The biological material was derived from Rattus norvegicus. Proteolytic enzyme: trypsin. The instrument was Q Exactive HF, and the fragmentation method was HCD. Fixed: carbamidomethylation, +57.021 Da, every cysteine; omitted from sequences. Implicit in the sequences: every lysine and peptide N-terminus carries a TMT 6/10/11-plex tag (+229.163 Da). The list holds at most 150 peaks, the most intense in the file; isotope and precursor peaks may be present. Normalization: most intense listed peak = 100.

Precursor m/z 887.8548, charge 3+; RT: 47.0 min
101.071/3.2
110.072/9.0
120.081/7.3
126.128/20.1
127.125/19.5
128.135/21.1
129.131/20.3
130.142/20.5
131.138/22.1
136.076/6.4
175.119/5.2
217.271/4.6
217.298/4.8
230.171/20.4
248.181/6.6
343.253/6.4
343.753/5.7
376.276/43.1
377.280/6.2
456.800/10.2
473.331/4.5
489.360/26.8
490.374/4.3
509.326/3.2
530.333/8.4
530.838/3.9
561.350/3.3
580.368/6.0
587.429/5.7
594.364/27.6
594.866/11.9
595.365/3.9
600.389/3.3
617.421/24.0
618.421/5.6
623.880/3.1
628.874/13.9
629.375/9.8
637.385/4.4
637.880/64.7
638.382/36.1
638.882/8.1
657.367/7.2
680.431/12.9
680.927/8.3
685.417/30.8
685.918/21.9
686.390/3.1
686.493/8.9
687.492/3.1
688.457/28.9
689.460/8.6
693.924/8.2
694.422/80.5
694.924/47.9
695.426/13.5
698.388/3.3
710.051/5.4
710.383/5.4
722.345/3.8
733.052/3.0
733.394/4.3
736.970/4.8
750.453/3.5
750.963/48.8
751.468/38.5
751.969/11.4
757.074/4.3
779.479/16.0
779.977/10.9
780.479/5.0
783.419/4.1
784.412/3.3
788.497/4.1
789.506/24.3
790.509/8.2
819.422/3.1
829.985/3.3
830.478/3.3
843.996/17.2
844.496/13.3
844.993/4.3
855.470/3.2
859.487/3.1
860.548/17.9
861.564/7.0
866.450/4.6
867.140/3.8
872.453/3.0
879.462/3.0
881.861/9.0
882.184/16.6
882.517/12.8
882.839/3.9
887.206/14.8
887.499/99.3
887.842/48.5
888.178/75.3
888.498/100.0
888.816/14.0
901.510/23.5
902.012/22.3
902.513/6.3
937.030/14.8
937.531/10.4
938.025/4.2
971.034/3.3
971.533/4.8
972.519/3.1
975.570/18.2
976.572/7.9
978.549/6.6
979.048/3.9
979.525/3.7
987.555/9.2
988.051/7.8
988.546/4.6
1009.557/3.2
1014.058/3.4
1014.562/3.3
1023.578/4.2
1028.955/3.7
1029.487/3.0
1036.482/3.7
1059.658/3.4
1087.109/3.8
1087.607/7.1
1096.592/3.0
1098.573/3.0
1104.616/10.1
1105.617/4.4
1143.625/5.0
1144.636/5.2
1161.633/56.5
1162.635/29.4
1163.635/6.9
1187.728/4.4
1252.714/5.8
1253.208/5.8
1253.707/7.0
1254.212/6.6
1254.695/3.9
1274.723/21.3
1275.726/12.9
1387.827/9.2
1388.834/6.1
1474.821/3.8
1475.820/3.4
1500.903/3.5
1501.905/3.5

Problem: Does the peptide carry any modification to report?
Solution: The answer is no.

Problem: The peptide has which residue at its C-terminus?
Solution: Lysine (K).

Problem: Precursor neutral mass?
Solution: First m/z − 1.00728, then × 3: 2660.543 Da.

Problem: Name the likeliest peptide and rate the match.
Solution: KVPEFQSLIGEDATAQLK, 99%

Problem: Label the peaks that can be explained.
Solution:
101.071,Q immonium
120.081,F immonium
126.128,tag reporter
127.125,tag reporter
128.135,tag reporter
129.131,tag reporter
130.142,tag reporter
131.138,tag reporter
230.171,whole tag
376.276,y1
377.280,y1 M+1
456.800,b4(2+)
489.360,y2
530.333,b5(2+)
530.838,b5(2+) M+1
587.429,b1
594.364,b6(2+)
594.866,b6(2+) M+1
595.365,b6(2+) M+2
600.389,y3-NH3
617.421,y3
618.421,y3 M+1
628.874,b7-H2O(2+)
629.375,b7-H2O(2+) M+1
637.880,b7(2+)
638.382,b7(2+) M+1
638.882,b7(2+) M+2
685.417,b8-H2O(2+)
685.918,b8-H2O(2+) M+1
686.493,b2
687.492,b2 M+1
688.457,y4
689.460,y4 M+1
694.422,b8(2+)
694.924,b8(2+) M+1
695.426,b8(2+) M+2
750.963,b9(2+)
751.468,b9(2+) M+1
751.969,b9(2+) M+2
779.479,b10(2+)
779.977,b10(2+) M+1
780.479,b10(2+) M+2
789.506,y5
790.509,y5 M+1
843.996,b11(2+)
844.496,b11(2+) M+1
844.993,b11(2+) M+2
860.548,y6
881.861,prec-H2O(3+)
882.184,prec-NH3(3+)
882.517,prec-NH3(3+) M+1
901.510,b12(2+)
902.012,b12(2+) M+1
902.513,b12(2+) M+2
937.030,b13(2+)
937.531,b13(2+) M+1
938.025,b13(2+) M+2
975.570,y7
976.572,y7 M+1
978.549,b14-H2O(2+)
979.048,b14-H2O(2+) M+1
979.525,y16-H2O(2+)
987.555,b14(2+)
988.051,b14(2+) M+1
988.546,b14(2+) M+2
1014.058,b15-H2O(2+)
1014.562,b15-H2O(2+) M+1
1059.658,b5
1087.109,b16(2+)
1087.607,b16(2+) M+1
1104.616,y8
1105.617,y8 M+1
1143.625,b17(2+)
1161.633,y9
1162.635,y9 M+1
1163.635,y9 M+2
1187.728,b6
1274.723,y10
1275.726,y10 M+1
1387.827,b8
1388.834,b8 M+1
1474.821,y12
1475.820,y12 M+1
1500.903,b9
1501.905,b9 M+1

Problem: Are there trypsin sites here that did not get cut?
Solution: The chain stayed uncut after K1, which makes 1.